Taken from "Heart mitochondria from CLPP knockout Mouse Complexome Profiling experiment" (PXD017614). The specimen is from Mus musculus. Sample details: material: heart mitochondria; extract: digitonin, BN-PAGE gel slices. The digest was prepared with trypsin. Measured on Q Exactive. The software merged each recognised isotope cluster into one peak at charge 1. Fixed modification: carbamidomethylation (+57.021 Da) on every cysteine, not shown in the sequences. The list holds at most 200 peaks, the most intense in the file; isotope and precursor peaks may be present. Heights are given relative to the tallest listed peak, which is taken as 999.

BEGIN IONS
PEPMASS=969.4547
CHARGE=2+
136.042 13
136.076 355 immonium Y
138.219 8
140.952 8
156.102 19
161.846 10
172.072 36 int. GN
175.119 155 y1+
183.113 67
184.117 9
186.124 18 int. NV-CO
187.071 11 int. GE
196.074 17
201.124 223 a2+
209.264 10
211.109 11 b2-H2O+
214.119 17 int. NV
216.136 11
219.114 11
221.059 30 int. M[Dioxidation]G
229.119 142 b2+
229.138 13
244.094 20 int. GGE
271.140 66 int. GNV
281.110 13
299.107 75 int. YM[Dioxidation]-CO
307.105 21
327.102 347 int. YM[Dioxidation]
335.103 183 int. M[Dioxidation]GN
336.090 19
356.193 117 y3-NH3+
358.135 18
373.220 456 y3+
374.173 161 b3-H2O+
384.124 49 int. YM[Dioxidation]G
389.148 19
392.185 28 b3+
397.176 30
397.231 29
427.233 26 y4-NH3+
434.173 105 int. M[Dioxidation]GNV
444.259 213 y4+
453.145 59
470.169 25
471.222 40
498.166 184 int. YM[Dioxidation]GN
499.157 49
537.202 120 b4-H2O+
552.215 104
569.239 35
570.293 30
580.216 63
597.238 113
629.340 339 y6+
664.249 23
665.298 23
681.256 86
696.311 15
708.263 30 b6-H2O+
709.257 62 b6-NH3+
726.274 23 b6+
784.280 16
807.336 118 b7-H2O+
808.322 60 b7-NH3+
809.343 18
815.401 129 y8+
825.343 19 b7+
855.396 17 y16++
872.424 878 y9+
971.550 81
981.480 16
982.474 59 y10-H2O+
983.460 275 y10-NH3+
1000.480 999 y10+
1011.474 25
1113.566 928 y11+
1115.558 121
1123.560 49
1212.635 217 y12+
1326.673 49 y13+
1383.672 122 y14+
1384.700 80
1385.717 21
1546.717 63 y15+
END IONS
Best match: EVYM[Dioxidation]GNVIQGGEGQAPTR
Est. probability: 90%
Mods: dioxidation on M4 | Molecular formula: C80H128N24O30S | Theoretical neutral mass: 1936.8949 Da | Error: -0.0 ppm | Share of listed intensity explained: 84% | Cleavages seen: 13 of 17 | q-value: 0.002 | Protein: Acetyl-CoA acetyltransferase, mitochondrial (Acat1, Q8QZT1) | Location: 85-102 | Neutral mass: 1936.895 Da | Residues whose order the peaks leave open: E1-V2, G11-E12, G13-Q14, P16-T17